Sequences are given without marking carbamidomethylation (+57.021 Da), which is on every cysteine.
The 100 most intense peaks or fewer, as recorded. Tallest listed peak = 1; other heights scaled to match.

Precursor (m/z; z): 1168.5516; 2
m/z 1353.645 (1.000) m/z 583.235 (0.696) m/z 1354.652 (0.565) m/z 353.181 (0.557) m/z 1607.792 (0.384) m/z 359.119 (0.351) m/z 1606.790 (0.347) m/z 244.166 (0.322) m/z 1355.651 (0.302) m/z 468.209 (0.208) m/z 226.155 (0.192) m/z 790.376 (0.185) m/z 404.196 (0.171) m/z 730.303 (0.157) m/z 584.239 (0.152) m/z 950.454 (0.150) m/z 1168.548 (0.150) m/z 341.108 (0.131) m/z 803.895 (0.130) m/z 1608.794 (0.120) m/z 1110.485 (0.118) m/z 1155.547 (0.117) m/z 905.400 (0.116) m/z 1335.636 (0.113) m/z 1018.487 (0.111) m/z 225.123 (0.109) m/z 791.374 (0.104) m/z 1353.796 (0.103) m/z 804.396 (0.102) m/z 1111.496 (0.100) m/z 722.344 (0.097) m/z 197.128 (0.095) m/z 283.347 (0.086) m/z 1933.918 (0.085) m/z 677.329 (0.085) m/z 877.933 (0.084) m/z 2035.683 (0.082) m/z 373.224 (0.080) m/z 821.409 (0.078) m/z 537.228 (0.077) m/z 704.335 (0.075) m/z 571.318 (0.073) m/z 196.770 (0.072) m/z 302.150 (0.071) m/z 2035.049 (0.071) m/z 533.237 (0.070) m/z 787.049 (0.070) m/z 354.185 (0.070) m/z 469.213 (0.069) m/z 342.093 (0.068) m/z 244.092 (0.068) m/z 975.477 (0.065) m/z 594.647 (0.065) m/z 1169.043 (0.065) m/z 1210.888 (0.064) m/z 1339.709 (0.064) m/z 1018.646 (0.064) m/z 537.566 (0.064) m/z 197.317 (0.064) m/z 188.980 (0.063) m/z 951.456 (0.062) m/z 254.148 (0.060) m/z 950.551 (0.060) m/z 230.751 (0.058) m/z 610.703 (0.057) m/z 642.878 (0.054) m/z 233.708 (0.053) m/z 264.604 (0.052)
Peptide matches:
  [Gln->pyro-Glu]-QIQDDFPGVPTHLDSAVECPK [0.99]
Formula: C102H154N26O35S; Share of listed intensity explained: 74%; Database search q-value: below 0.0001; Order not fixed by the main ion series: Q1-I2, P7-V9, P10-T11, S15-V17, P20-K21
Peaks accounted for: y(12) = 1353.645, b(5) = 583.235, y(12) M+1 = 1354.652, b(3) = 353.181, y(15) M+1 = 1607.792, internal-QDD = 359.119, y(15) = 1606.790, y(2) = 244.166, y(12) M+2 = 1355.651, b(4) = 468.209, y(2)-H2O = 226.155, y(7) = 790.376, y(3) = 404.196, b(6) = 730.303, b(5) M+1 = 584.239, precursor^2+ = 1168.548, y(15)^2+ = 803.895, y(15) M+2 = 1608.794, y(10) = 1155.547, y(8) = 905.400, y(12)-H2O = 1335.636, y(9) = 1018.487, b(2) = 225.123, y(7) M+1 = 791.374, y(15)^2+ M+1 = 804.396, a(2) = 197.128, y(12)^2+ = 677.329, internal-FPG = 302.150, y(4) = 533.237, b(3) M+1 = 354.185, b(4) M+1 = 469.213, internal-QD = 244.092, precursor^2+ M+1 = 1169.043, internal-PGV = 254.148

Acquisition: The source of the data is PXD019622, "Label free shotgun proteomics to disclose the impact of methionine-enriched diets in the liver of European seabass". This one is from Dicentrarchus labrax. Experimental condition: material: liver; time: 85 days of feeding. Proteins were digested with trypsin. Data were collected on Q Exactive.